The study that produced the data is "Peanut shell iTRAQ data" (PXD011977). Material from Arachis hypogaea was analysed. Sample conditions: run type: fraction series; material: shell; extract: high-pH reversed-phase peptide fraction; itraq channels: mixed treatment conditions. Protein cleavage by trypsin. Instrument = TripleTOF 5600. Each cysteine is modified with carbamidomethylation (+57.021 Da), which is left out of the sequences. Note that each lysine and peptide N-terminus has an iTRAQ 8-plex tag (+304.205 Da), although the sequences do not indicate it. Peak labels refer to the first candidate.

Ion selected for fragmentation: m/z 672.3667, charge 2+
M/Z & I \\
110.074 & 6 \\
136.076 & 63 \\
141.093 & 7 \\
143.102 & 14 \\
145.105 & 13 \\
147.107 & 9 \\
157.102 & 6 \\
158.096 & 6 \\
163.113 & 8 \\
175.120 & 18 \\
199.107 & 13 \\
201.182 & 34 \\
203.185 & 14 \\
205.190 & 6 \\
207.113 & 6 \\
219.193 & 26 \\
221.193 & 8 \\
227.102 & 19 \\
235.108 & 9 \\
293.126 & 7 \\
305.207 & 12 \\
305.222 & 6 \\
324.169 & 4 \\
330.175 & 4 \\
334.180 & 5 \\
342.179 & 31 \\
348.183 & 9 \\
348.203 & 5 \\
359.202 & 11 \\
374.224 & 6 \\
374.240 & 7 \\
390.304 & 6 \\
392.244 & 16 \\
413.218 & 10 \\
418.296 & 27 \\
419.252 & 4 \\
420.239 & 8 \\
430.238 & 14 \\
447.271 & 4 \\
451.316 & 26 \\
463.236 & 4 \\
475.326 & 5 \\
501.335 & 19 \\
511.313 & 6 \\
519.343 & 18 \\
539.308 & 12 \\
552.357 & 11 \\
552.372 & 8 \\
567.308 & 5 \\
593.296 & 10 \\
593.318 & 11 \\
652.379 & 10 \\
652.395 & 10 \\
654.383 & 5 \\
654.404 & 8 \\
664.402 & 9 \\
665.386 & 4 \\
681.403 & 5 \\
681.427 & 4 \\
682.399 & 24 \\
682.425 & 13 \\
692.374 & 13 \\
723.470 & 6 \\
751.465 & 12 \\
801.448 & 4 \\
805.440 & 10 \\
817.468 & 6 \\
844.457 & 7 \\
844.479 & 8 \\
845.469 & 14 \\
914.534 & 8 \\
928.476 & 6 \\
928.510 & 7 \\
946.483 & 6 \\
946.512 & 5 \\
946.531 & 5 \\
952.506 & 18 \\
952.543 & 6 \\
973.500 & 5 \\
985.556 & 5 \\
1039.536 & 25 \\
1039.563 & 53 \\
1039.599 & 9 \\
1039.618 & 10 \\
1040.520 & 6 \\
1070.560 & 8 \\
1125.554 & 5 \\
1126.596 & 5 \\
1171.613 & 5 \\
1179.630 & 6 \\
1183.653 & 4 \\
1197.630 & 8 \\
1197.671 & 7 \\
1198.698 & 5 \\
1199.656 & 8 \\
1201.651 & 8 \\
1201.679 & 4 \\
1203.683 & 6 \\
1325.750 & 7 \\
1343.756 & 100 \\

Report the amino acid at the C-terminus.
It is arginine (R).

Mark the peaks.
1343.756	parent
136.076	imm(Y)
342.179	y(3)-NH3
175.120	y(1)
392.244	b(1)
430.238	y(4)
692.374	y(6)
751.465	b(4)
305.207	whole tag
539.308	b(2)
359.202	y(3)
593.296	y(5)
805.440	y(7)
413.218	y(4)-NH3
652.395	b(3)
914.534	b(5)
158.096	y(1)-NH3
207.113	y(4)-NH3(2+)
511.313	a(2)
952.543	y(8)
723.470	a(4)
334.180	internal-VYA
985.556	b(6)

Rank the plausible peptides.
SFLVYAPSR (prob. 0.99)
Further peaks fit a co-eluting peptide: LTYYTPEYETK (3+), giving y(1) 451.316, b(2) 519.343, y(2) 552.357, y(3) 681.403, b(3) 682.399, y(4) 844.479, b(4) 845.469, b(5) 946.512, y(5) 973.500, y(6) 1070.560, y(7) 1171.613